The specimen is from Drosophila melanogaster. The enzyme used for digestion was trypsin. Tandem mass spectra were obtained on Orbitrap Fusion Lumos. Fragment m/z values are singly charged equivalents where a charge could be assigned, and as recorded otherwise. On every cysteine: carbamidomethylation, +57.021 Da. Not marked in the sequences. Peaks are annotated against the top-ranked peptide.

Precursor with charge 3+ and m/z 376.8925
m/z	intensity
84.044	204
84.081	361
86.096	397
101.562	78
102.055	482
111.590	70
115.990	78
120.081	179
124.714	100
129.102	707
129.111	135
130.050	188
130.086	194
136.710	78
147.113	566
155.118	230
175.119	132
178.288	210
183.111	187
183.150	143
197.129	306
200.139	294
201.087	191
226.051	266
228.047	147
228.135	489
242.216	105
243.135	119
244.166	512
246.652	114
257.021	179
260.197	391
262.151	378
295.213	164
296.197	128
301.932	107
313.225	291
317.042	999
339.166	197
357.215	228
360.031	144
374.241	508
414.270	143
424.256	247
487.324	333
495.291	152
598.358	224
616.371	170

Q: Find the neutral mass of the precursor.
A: Neutral mass = 3 × (m/z − 1.00728) = 1127.656 Da.

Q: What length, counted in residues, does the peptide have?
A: It contains 10 residues.

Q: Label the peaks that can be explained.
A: 147.113 (y1 +K); 260.197 (y2 +L); 374.241 (y3 +N); 487.324 (y4 +I); 244.166 (y4++); 616.371 (y5 +E); 313.225 (b3 +KLA); 129.102 (y1-H2O); 130.086 (y1-NH3); 357.215 (y3-NH3); 598.358 (y5-H2O); 295.213 (b3-H2O); 296.197 (b3-NH3); 424.256 (b4-H2O); 495.291 (b5-H2O); 84.044 (immonium E-H2O); 84.081 (immonium K-NH3); 86.096 (immonium L/I); 102.055 (immonium E)

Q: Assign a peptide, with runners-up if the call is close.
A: KLAEAEINLK
Match probability: 99%

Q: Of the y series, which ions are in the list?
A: y1, y2, y3, y4 and y5.

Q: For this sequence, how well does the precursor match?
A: The calculated value is m/z 376.8923, and the resulting error is +0.6 ppm.